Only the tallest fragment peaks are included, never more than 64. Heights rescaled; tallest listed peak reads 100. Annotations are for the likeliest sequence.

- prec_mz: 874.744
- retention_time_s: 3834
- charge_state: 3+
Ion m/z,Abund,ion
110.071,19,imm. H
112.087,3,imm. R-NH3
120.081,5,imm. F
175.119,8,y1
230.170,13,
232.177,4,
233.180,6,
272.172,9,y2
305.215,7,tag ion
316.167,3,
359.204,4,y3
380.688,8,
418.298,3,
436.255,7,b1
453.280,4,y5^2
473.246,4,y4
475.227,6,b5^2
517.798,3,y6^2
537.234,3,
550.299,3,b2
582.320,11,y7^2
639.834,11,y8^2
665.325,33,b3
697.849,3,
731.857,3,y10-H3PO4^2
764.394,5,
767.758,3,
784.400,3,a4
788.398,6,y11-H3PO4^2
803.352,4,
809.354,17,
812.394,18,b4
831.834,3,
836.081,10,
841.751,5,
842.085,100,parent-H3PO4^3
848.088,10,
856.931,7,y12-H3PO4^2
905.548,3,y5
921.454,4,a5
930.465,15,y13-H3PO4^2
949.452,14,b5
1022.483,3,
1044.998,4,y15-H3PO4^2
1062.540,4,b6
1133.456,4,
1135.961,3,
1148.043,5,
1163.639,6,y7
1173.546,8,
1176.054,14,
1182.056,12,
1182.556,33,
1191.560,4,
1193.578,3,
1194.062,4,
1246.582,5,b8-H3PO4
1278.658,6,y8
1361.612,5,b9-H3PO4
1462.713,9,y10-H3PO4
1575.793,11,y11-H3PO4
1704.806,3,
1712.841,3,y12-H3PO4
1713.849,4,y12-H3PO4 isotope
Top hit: [TMTpro]-MNDFHIS[Phospho]DDEEK[TMTpro]NSPR
Est. probability: 99%
Calculated monoisotopic mass: 2621.2078 Da; Share of listed intensity explained: 65%; Cleavages seen: 14 of 15; Organism: Mus musculus; Measured neutral mass: 2621.210 Da; Order taken from the database: S7-D8

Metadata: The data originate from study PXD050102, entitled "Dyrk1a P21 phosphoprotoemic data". Species of origin: Mus musculus. The study characterises knock-in mice carrying a human autism-linked Dyrk1a frameshift mutation (I48K) and tests whether early chronic lithium treatment rescues their phenotypes. Whole-brain phospho-proteomes were compared between wild-type and mutant mice, vehicle- or lithium-treated, at postnatal day 21. Only two fraction runs are deposited, so each run likely holds several conditions. The sample: material: whole brain; time: postnatal day 21; extract: phosphopeptide immunoaffinity enrichment. Proteins were proteolysed with trypsin. Recorded with HCD fragmentation (instrument: Orbitrap Fusion).